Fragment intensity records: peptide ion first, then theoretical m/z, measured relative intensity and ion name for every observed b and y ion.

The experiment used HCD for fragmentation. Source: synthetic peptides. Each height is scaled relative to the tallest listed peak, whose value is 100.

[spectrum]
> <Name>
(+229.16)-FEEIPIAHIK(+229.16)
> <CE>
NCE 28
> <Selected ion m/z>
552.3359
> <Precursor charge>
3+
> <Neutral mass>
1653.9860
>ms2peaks
1029.58   47 (b7+)
958.54   26 (b6+)
907.59   6 (y6+)
845.46   5 (b5+)
810.54   7 (y5+)
748.41   100 (b4+)
697.46   35 (y4+)
640.37   28 (b9++)
639.88   4 (y9++)
635.32   42 (b3+)
626.42   54 (y3+)
583.82   69 (b8++)
510.84   17 (y7++)
506.28   4 (b2+)
489.36   93 (y2+)
454.30   45 (y6++)
405.77   1 (y5++)
376.28   81 (y1+)
349.23   60 (y4++)
313.71   95 (y3++)

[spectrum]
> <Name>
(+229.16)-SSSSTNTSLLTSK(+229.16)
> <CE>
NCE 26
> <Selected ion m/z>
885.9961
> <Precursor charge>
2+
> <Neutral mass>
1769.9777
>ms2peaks
1454.79   27 (y12+)
1395.72   21 (b12+)
1367.76   25 (y11+)
1308.68   45 (b11+)
1280.73   25 (y10+)
1207.64   76 (b10+)
1193.69   22 (y9+)
1094.55   59 (b9+)
1092.65   30 (y8+)
981.47   36 (b8+)
978.60   34 (y7+)
894.44   34 (b7+)
793.39   36 (b6+)
790.52   36 (y5+)
679.35   24 (b5+)
677.44   67 (y4+)
578.30   21 (b4+)
564.36   100 (y3+)
491.27   28 (b3+)
463.31   74 (y2+)
404.23   29 (b2+)
376.28   49 (y1+)
317.20   43 (b1+)

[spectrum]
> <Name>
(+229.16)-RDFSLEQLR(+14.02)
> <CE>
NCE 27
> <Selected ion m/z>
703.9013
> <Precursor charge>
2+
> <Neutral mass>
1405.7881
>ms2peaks
1218.67   34 (b8+)
1021.53   58 (y8+)
977.53   37 (b6+)
906.50   40 (y7+)
848.48   10 (b5+)
648.37   8 (b3+)
609.84   22 (b8++)
553.30   28 (b7++)
501.30   58 (b2+)
489.27   13 (b6++)
430.28   60 (y3+)
386.27   59 (b1+)
302.22   9 (y2+)
189.13   100 (y1+)

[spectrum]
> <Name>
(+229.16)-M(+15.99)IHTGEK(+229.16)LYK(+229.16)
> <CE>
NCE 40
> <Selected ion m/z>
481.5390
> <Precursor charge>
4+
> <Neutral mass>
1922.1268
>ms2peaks
774.44   3 (b9++)
773.97   3 (y9++)
717.43   6 (y8++)
652.42   38 (y3+)
648.90   73 (y7++)
598.38   100 (y6++)
569.87   19 (y5++)
539.34   77 (y2+)
505.34   34 (y4++)
490.29   35 (b2+)
478.62   3 (y8+++)
424.58   3 (b7+++)
393.21   2 (b5++)
377.21   58 (b1+)
376.28   79 (y1+)
364.70   3 (b4++)
314.18   11 (b3++)

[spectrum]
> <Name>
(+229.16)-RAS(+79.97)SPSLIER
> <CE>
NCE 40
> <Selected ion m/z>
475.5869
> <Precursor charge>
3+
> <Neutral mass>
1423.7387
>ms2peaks
801.45   13 (y7+)
714.41   47 (y6+)
617.36   48 (y5+)
530.33   29 (y4+)
504.76   2 (b7++)
457.31   6 (b2+)
448.22   5 (b6++)
417.25   41 (y3+)
404.70   1 (b5++)
401.23   2 (y7++)
386.27   4 (b1+)
357.71   15 (y6++)
312.66   7 (b3++)
304.16   20 (y2+)
265.67   1 (y4++)
229.16   16 (b2++)
209.13   1 (y3++)
193.64   53 (b1++)
175.12   100 (y1+)

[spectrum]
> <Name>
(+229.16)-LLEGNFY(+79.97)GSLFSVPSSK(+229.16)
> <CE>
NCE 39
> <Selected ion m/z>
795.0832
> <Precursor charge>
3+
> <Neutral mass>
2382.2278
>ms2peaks
1290.60   3 (b9+)
1203.56   2 (b8+)
1146.54   3 (b7+)
980.56   2 (y7+)
903.51   17 (b6+)
833.49   6 (y6+)
756.45   18 (b5+)
746.46   9 (y5+)
647.39   100 (y4+)
642.40   5 (b4+)
585.38   13 (b3+)
550.34   16 (y3+)
463.31   13 (y2+)
456.34   9 (b2+)
376.28   11 (y1+)
343.25   7 (b1+)
324.20   14 (y4++)

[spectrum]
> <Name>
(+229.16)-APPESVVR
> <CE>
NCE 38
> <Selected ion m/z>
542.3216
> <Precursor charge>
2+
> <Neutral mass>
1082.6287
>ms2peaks
909.52   13 (b7+)
810.46   25 (b6+)
783.44   100 (y7+)
711.39   30 (b5+)
686.38   16 (y6+)
624.36   22 (b4+)
589.33   3 (y5+)
460.29   33 (y4+)
398.26   8 (b2+)
392.22   23 (y7++)
343.70   8 (y6++)
301.21   93 (b1+)
274.19   3 (y2+)
175.12   87 (y1+)

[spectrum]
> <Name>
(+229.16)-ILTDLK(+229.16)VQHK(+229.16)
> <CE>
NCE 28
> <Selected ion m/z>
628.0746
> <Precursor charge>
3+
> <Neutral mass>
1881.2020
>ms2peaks
785.50   18 (b5+)
770.48   67 (y9++)
753.97   20 (b9++)
740.46   34 (y4+)
713.94   21 (y8++)
685.44   37 (b8++)
672.41   85 (b4+)
663.42   17 (y7++)
641.39   21 (y3+)
621.42   30 (b7++)
605.91   100 (y6++)
571.88   31 (b6++)
557.39   11 (b3+)
549.36   12 (y5++)
513.33   42 (y2+)
456.34   26 (b2+)
376.28   74 (y1+)
343.25   53 (b1+)